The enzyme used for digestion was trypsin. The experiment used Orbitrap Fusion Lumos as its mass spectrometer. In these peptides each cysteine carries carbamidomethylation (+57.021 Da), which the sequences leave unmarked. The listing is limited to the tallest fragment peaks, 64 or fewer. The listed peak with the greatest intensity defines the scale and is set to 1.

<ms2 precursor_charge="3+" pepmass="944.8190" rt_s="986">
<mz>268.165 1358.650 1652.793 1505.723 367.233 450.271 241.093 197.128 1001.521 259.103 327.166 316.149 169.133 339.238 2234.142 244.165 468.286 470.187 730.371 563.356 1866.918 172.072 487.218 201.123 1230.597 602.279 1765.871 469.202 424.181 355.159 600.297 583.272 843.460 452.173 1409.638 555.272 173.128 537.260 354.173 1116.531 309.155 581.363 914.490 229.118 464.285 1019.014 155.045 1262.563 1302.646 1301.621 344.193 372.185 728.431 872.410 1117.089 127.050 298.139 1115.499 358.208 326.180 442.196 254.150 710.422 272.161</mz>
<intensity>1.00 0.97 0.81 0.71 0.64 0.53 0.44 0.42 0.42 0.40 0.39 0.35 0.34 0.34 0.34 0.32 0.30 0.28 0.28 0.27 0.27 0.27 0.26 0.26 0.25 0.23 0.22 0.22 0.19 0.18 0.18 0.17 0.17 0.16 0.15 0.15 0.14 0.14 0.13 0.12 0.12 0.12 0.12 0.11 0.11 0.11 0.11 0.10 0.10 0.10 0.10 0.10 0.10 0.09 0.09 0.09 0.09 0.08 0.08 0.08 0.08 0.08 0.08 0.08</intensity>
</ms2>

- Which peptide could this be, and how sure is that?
  GNSLDIPVAVTIFFGANDSALKDENPK
Posterior probability: 99%
Next best: nothing close

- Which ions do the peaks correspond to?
  * 244.165 = y2
* 358.208 = y3
* 602.279 = y5
* 730.371 = y6
* 843.460 = y7
* 914.490 = y8
* 1001.521 = y9
* 1230.597 = y11
* 1301.621 = y12
* 1358.650 = y13
* 1505.723 = y14
* 1652.793 = y15
* 1765.871 = y16
* 1866.918 = y17
* 1019.014 = y19 2+
* 1117.089 = y21 2+
* 172.072 = b2
* 259.103 = b3
* 372.185 = b4
* 487.218 = b5
* 600.297 = b6
* 155.045 = b2-NH3
* 241.093 = b3-H2O
* 354.173 = b4-H2O
* 355.159 = b4-NH3
* 469.202 = b5-H2O
* 470.187 = b5-NH3
* 583.272 = b6-NH3
* 344.193 = a4
* 169.133 = int(PV-CO)
* 173.128 = int(SL-CO)
* 197.128 = int(PV)
* 201.123 = int(SL)
* 229.118 = int(LD)
* 254.150 = int(AVT-H2O)
* 268.165 = int(PVA)
* 272.161 = int(AVT)
* 298.139 = int(SLD-H2O)
* 316.149 = int(SLD)
* 367.233 = int(PVAV)
* 581.363 = int(PVAVTI)

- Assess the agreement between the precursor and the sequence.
  Error in ppm: +0.4 (calculated m/z 944.8187).

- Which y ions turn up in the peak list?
  y2, y3, y5, y6, y7, y8, y9, y11, y12, y13, y14, y15, y16, y17, y19 and y21.

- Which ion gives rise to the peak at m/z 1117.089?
  The peak at m/z 1117.089 is assigned to y21 2+, which represents the last 21 residues (PVAVTIFFGANDSALKDENPK), charge 2+.

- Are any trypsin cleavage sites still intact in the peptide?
  Cleavage did not occur after K22; the total is 1.